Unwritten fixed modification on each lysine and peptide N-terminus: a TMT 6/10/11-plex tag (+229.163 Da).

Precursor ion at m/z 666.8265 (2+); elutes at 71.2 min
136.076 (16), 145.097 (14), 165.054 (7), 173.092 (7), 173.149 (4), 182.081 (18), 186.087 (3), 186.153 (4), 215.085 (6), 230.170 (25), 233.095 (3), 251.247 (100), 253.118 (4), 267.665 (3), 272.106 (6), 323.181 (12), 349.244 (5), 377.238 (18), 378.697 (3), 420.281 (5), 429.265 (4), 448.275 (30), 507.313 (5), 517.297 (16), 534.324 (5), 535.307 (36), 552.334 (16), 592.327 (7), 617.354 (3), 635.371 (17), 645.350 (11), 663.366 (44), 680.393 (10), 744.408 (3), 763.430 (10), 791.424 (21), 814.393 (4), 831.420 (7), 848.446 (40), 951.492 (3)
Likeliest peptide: FASQQGMTAY
Reliability: 99%
Mods: only the fixed ones | Formula: C56[13C]4H90N13[15N]O18S | Theoretical neutral mass: 1331.6383 Da | Precursor error: +0.1 ppm | Share of listed intensity explained: 65% | Cleavages seen: 8 of 9 | Protein match: Calponin-1 (CNN1, P51911) | Protein positions: 173-182 | Residues the ladder does not order: M7-T8
Identified fragments: 136.076 Imm-Y; 145.097 int(TA-28); 173.092 int(TA); 182.081 y_1; 186.087 int(QG); 215.085 int(MT-18); 230.170 tag ion; 233.095 int(MT); 253.118 y_2; 349.244 a_1; 377.238 b_1; 420.281 a_2; 448.275 b_2; 507.313 a_3; 517.297 b_3-18; 535.307 b_3; 635.371 a_4; 645.350 b_4-18; 663.366 b_4; 763.430 a_5; 791.424 b_5; 831.420 b_6-17; 848.446 b_6

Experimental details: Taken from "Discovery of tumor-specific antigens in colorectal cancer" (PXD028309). The sample is from Homo sapiens. Recorded for this sample: material: colon tissue (tumor and matched normal adjacent tissue); clinical group: colorectal cancer patient; extract: MHC class I immunoprecipitation (W6/32); tmt channels: normal adjacent tissue (126) and tumor (127N). The protein sample was treated with trypsin for digestion. Instrument = Orbitrap Exploris 480.